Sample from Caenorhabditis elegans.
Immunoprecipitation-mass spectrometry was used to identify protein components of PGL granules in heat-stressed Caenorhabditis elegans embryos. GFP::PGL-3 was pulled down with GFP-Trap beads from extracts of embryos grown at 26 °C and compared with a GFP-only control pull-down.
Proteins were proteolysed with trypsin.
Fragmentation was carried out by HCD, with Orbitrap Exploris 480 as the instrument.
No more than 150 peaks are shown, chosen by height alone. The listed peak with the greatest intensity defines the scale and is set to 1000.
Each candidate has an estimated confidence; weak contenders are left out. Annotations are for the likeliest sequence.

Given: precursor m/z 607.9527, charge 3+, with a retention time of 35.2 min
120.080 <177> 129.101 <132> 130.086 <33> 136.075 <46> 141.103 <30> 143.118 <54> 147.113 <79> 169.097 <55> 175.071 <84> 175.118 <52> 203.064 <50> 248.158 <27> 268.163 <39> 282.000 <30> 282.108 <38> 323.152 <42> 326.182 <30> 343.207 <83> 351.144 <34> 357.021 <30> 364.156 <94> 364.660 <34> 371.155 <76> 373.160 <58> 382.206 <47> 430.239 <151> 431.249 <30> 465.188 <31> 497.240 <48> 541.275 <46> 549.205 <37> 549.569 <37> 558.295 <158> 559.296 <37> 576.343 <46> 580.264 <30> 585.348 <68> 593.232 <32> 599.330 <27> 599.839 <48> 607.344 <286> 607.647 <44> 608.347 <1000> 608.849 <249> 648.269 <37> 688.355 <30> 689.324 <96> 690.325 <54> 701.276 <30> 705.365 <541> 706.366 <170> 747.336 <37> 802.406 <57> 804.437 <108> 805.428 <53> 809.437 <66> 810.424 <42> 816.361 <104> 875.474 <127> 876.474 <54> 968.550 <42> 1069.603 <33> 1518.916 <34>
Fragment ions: y1 at 175.118 | y3 at 343.207 | y4 at 430.239 | y5 at 558.295 | y6 at 705.365 | y7 at 804.437 | y8 at 875.474 | b2 at 203.064 | b4 at 371.155 | y3-NH3 at 326.182 | y5-NH3 at 541.275 | b3-H2O at 282.108 | a2 at 175.071 | int(PA-CO) at 141.103 | int(PA) at 169.097 | int(PAV) at 268.163 | int(PAVN) at 382.206 | immonium F at 120.080 | y5 isotope at 559.296 | y6 isotope at 706.366 | y8 isotope at 876.474
Proposed sequence: DSPAVNDTM[Oxidation]AVFQSPAR
Reliability: almost certain
Runners-up: nothing close
Modifications: oxidation on M9
Molecular formula: C76H120N22O28S
Monoisotopic mass: 1820.8363 Da
Precursor mass error: -0.0 ppm
Share of listed intensity explained: 39%
Cleavages seen: 9 of 16
Protein: Outer kinetochore KNL1 complex subunit knl-1 (knl-1, P34278)
Position in protein: 435-451
Organism: Caenorhabditis elegans
Neutral mass: 1820.836 Da